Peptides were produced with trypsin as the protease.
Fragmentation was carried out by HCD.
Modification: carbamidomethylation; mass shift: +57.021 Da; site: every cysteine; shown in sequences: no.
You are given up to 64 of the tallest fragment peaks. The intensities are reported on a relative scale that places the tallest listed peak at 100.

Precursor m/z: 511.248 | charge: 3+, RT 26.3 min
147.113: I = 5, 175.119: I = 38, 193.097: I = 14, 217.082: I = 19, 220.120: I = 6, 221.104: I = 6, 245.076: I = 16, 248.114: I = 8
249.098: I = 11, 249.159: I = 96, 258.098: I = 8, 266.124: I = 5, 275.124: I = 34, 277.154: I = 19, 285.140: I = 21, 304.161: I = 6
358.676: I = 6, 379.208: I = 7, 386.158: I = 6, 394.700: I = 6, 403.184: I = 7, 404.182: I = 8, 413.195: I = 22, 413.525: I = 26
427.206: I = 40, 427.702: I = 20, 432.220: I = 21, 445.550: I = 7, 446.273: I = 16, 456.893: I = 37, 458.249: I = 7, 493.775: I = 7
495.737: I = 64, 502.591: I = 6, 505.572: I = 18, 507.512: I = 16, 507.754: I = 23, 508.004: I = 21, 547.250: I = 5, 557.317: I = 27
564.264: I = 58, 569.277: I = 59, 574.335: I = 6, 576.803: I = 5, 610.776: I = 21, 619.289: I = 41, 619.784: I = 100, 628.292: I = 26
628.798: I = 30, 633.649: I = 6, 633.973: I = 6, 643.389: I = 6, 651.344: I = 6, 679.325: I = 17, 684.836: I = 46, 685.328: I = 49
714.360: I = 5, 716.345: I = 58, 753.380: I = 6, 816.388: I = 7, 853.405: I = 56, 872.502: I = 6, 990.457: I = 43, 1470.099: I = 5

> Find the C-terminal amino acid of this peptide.
Arginine (R)

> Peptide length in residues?
11 residues long.

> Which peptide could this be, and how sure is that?
YLQHHHFHQER
Chance of being right: 99%

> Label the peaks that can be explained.
175.119,y1
249.159,a2
266.124,internal QH
275.124,internal HH
277.154,b2
285.140,y4++
304.161,y2
358.676,y5++
379.208,internal LQH
403.184,internal QHH
413.195,internal FHQ
427.206,y6++
432.220,y3
456.893,y10+++
495.737,y7++
505.572,prec-NH3+++
564.264,y8++
569.277,y4
619.289,y9-H2O++
619.784,y9-NH3++
628.292,y9++
628.798,y9++ 13C
679.325,b5
684.836,y10++
716.345,y5
816.388,b6
853.405,y6
990.457,y7